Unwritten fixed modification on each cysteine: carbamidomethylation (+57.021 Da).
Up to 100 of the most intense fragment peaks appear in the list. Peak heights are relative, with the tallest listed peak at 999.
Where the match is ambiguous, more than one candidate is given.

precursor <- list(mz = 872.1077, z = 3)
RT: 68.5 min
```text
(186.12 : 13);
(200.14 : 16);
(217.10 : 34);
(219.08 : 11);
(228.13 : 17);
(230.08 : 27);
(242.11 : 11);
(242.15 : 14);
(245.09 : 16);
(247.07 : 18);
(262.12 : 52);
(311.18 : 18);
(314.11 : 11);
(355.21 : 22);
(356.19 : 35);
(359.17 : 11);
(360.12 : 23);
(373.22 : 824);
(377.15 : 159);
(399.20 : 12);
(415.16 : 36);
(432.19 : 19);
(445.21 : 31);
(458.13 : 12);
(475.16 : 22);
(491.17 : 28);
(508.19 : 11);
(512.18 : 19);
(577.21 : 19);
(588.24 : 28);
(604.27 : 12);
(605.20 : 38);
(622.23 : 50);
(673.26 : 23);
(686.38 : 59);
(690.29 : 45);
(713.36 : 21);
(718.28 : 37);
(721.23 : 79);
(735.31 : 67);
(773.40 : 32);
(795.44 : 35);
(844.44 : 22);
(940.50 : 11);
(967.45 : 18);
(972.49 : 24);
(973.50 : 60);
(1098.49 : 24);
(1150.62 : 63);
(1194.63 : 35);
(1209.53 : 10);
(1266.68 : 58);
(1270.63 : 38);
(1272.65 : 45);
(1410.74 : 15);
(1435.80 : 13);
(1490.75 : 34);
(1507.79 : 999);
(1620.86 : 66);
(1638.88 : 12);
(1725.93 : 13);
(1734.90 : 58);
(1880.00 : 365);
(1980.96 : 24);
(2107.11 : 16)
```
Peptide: FNDMNIPGSPFQVPIRDVVDPTR - probable, 90%
PTMs: none | Elemental formula: C116H180N32O35S | Calculated mass: 2613.3010 Da | Matched intensity: 49% | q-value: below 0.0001 | Precursor neutral mass: 2613.301 Da
Peak labels:
m/z 373.22: y3
m/z 1880.00: y17
m/z 377.15: b3
m/z 735.31: b6
m/z 1150.62: y10-NH3
m/z 686.38: y6
m/z 262.12: b2
m/z 622.23: b5
m/z 605.20: b5-NH3
m/z 718.28: b6-NH3
m/z 356.19: y3-NH3
m/z 230.08: ND internal
m/z 360.12: b3-NH3
m/z 355.21: y3-H2O
m/z 475.16: NDMN internal
m/z 247.07: DM internal
m/z 228.13: NI internal
m/z 245.09: b2-NH3
m/z 2107.11: y19
m/z 200.14: NI-CO internal
m/z 1725.93: y15
m/z 1638.88: y14
m/z 242.11: PGS internal
m/z 940.50: y17^2
m/z 508.19: b4
m/z 359.17: MNI internal
m/z 219.08: DM-CO internal

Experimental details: Sample organism: Schistosoma mansoni. Recorded for this sample: material: esophageal fragment; time: adult, 45 days after mouse infection. Peptides were produced with trypsin as the protease.